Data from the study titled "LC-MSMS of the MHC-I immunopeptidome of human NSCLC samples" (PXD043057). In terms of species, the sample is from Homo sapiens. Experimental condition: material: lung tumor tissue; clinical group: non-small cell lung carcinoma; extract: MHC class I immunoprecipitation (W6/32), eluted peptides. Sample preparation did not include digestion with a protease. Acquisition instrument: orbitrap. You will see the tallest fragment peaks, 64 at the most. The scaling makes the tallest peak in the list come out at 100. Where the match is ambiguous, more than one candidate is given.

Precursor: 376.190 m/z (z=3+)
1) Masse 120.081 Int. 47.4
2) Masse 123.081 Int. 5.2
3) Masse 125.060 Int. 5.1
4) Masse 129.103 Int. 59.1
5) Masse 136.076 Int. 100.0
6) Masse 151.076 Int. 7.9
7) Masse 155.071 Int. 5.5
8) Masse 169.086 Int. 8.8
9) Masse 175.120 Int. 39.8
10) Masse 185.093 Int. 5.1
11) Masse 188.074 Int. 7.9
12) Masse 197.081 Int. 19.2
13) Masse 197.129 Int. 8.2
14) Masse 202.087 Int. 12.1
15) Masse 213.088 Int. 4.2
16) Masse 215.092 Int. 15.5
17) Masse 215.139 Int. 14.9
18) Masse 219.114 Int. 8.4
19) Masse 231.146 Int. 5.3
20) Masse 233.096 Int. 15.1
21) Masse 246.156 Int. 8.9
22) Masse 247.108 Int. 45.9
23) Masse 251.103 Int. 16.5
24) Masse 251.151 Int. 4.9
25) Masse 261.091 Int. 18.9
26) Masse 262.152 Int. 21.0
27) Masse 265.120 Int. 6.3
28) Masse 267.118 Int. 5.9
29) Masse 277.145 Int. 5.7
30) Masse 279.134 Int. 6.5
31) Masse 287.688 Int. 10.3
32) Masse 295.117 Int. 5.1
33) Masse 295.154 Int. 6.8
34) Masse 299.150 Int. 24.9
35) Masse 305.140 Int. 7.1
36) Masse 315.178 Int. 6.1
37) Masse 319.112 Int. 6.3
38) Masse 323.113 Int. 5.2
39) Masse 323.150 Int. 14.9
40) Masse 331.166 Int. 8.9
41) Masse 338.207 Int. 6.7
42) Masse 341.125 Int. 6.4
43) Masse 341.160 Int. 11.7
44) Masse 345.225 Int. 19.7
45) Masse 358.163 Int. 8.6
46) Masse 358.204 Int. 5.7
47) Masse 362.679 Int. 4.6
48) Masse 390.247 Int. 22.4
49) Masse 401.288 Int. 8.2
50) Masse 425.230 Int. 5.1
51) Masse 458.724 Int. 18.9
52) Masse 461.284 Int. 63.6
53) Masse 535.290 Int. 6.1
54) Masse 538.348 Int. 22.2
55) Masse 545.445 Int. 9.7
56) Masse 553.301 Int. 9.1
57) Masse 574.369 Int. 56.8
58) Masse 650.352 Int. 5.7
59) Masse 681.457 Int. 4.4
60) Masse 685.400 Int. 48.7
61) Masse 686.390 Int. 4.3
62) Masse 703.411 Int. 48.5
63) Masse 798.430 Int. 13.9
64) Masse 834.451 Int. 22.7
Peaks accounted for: y1 +R 175.120; y2 +S 262.152; y3 +K 390.247; y4 +A 461.284; y4^2+ 231.146; y5 +L 574.369; y5^2+ 287.688; y6 +E 703.411; y7 +M 834.451; y6-18 685.400; y6-17 686.390; a2 265.120; int ME-28 233.096; int ME 261.091; imm(Y) 136.076
Interpretation: EYMELAKSR
Est. probability: 0.99
Mods: none | Theoretical neutral mass: 1125.5488 Da | Share of listed intensity explained: 45% | Bonds covered: 7 of 8 | Source protein: Histone-lysine N-methyltransferase SETD1B (SETD1B, Q9UPS6) | Observed mass: 1125.548 Da | Stretches of unproven order: E1-Y2